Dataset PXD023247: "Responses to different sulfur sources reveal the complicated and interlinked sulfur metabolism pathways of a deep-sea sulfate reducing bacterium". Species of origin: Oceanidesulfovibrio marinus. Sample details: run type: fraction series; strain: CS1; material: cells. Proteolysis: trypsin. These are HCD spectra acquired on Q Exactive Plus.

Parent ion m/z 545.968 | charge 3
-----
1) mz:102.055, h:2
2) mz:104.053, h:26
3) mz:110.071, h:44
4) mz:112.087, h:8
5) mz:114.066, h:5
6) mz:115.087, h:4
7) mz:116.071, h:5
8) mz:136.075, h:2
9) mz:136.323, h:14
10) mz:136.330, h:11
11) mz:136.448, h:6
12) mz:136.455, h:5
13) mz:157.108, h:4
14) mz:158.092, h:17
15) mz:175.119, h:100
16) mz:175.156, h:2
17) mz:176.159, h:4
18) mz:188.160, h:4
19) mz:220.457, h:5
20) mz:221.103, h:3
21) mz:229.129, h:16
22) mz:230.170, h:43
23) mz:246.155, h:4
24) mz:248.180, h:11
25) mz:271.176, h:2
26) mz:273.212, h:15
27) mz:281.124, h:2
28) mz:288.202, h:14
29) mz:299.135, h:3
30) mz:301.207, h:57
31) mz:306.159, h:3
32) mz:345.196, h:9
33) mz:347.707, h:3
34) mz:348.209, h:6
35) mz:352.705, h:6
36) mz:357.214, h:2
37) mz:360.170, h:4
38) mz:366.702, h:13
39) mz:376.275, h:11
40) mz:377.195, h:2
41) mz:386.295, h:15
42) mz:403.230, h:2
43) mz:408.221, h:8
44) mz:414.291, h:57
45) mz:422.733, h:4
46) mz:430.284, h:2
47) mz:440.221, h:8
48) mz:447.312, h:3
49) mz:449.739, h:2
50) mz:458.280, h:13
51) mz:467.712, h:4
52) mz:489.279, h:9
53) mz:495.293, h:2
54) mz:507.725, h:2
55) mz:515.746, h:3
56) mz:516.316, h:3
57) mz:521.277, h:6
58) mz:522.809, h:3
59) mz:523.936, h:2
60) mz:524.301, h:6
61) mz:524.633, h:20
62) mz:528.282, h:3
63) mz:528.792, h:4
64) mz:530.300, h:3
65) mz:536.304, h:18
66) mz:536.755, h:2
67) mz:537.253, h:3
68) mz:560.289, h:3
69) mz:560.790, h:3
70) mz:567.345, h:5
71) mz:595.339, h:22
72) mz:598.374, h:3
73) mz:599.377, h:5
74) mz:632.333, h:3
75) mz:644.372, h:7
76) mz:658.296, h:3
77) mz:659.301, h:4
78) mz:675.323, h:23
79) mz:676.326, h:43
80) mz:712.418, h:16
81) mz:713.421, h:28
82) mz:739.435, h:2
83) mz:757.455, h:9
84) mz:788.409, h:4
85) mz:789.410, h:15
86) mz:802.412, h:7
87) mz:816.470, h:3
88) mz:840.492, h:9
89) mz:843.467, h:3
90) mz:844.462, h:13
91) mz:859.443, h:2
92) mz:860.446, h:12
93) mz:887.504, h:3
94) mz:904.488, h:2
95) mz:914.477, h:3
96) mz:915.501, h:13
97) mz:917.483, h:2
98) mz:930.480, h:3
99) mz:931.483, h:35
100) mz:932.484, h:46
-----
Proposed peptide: (tmt)-DIHHM(ox)IQIVER
Conf.: near certain, 99%
Other possibilities: nothing close
Mods: a TMT 6/10/11-plex tag on the N-terminus and oxidation on M5
Elemental formula: C68[13C]4H119N20[15N]O20S
Share of listed intensity explained: 37%
Bonds covered: 9 of 10
Protein match: NADH-quinone oxidoreductase subunit D (DQK91_08940, A0A6P1ZI24)
Residues: 52-62
Taxon: Oceanidesulfovibrio marinus
Stretches of unproven order: V9-E10
Fragment matches: 175.119 [y1+]; 110.071 [imm H]; 230.170 [cleaved tag]; 104.053 [imm M]; 595.339 [b3+]; 524.633 [precursor-CH4SO+++]; 158.092 [y1-NH3+]; 366.702 [b4++]; 458.280 [b2+]; 757.455 [y6+]; 840.492 [y7-CH4SO+]; 345.196 [b1+]; 489.279 [y8-CH4SO++]; 112.087 [imm R-NH3]; 440.221 [b5++]; 644.372 [y5+]; 521.277 [y8++]; 567.345 [a3+]; 157.108 [y1-H2O+]; 516.316 [y4+]; 560.790 [b7++]; 102.055 [imm E]; 430.284 [a2+]; 904.488 [y7+]; 403.230 [y3+]